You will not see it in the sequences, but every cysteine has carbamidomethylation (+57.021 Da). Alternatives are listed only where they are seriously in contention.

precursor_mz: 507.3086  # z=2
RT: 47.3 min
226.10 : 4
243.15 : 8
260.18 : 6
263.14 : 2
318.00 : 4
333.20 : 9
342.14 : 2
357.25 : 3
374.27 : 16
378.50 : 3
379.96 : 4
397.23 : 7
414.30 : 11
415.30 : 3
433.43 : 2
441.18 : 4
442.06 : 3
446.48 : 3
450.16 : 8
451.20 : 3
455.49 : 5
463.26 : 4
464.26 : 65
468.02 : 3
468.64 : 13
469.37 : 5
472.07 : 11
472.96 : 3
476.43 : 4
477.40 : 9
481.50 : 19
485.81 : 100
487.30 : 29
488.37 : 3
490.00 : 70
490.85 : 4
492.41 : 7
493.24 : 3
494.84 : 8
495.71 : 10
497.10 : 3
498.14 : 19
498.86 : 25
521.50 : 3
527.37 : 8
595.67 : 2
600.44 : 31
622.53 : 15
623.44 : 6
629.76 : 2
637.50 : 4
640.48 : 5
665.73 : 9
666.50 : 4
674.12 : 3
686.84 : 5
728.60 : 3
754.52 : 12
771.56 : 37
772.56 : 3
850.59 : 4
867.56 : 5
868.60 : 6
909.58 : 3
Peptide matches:
1. NQK[Carbamyl]IINLK | strong, 90%
Mods: carbamylation on K3 | Calculated mass: 1012.6029 Da | Share of listed intensity explained: 31% | Cleavages seen: 6 of 7 | Species: Bacillus subtilis | Observed mass: 1012.603 Da | Residues the ladder does not order: N1-Q2
Peaks accounted for: 226.10 b2-NH3, 243.15 b2, 260.18 y2, 357.25 y3-NH3, 374.27 y3, 397.23 b3-NH3, 414.30 b3, 415.30 b3 13C, 469.37 y4-H2O, 487.30 y4, 488.37 y4 13C, 498.14 prec-H2O^2, 527.37 b4, 600.44 y5, 640.48 b5, 754.52 b6 or y6-NH3, 771.56 y6, 772.56 y6 13C, 850.59 b7-NH3, 867.56 b7

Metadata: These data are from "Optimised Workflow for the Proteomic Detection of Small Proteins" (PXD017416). The analysed material came from Bacillus subtilis subsp. subtilis str. 168. Sample conditions: strain: 168 trp+; material: cells; extract: Lys-C digest; method: LTQ Orbitrap Elite, CID. Peptides were fragmented with CID. Expect fragment mass errors of up to 0.5 m/z.